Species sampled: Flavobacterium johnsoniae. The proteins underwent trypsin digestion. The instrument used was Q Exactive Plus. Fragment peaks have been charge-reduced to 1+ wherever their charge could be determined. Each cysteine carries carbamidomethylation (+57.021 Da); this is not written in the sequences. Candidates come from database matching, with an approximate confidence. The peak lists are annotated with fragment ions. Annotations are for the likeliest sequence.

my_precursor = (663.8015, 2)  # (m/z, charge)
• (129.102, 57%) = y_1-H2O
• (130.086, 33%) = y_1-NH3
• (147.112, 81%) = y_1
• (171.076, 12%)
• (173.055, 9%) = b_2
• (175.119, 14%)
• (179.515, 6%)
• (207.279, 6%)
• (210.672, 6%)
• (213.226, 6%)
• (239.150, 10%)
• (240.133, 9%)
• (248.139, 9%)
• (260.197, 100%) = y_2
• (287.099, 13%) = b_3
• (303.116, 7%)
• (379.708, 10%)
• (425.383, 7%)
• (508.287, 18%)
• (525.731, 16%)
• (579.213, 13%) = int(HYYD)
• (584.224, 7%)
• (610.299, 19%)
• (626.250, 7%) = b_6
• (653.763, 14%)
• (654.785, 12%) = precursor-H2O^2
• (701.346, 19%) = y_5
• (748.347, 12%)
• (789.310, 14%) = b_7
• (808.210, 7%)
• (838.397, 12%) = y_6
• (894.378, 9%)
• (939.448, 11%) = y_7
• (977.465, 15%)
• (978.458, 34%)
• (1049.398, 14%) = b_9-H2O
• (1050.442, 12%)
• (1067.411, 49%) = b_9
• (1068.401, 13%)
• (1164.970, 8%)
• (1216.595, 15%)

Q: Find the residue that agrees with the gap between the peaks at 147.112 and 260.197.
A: The gap is 113.085, which matches leucine or isoleucine (L/I), residue mass 113.084.

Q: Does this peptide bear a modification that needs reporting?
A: No, there is none to report.

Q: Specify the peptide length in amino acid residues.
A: Its length is 11 residues.

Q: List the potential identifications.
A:
1. DGNTTHYYDIK [99%]

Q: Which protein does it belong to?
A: Predicted Zn-dependent peptidase (SAMN05444388_101391, A0A1M5GG65), residues 606 to 616.

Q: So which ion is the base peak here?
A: m/z 260.197 represents y_2, namely the last 2 residues (IK), charge 1+.